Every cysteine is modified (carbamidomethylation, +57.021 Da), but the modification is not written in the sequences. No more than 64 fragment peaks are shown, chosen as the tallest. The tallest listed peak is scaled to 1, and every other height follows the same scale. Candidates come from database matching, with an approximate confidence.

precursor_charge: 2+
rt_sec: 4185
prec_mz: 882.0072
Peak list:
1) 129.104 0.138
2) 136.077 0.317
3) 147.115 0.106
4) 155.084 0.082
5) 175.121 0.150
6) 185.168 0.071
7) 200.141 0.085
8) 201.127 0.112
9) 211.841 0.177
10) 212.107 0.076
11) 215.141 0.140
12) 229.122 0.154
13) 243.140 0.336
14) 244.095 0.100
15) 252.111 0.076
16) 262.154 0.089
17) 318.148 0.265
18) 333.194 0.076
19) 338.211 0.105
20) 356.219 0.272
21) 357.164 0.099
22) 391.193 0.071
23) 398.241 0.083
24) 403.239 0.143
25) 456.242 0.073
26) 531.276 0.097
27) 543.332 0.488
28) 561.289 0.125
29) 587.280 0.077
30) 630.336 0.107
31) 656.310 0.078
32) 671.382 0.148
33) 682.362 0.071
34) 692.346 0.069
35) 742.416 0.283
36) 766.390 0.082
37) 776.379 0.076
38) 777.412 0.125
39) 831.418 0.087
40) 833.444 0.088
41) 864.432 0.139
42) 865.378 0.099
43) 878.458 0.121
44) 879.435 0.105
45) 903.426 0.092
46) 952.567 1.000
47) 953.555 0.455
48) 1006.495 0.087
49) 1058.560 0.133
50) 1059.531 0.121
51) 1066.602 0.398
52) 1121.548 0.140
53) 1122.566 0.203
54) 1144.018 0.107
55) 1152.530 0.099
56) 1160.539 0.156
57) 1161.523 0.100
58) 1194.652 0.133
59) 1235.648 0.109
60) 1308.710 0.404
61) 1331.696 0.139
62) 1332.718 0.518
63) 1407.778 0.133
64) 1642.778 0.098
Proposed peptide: ELLVNQNPIAQPLASR, 0.99
Modified residues: none
Mass error: +14.8 ppm
Intensity explained: 40%
Cleavages seen: 12 of 15
From protein: H/ACA ribonucleoprotein complex subunit 2 (NHP2, Q9NX24)
Residues: 26-41
Species: Homo sapiens
Neutral mass: 1762.000 Da
Termini: one end was not made by the enzyme
Order taken from the database: E1-L2, P8-I9, P12-L13
Ions assigned:
- y1, 175.121
- a2, 215.141
- b2, 243.140
- y2, 262.154
- y3, 333.194
- b3-18, 338.211
- b3, 356.219
- y5, 543.332
- y6, 671.382
- y7, 742.416
- y9, 952.567
- y10, 1066.602
- y11, 1194.652
- y12, 1308.710
- y13, 1407.778

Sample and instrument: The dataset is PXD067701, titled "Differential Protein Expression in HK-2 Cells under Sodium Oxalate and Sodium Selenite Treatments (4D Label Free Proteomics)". Sample from Homo sapiens. The digest was prepared with trypsin. Precursors were fragmented using HCD; instrument: Q Exactive.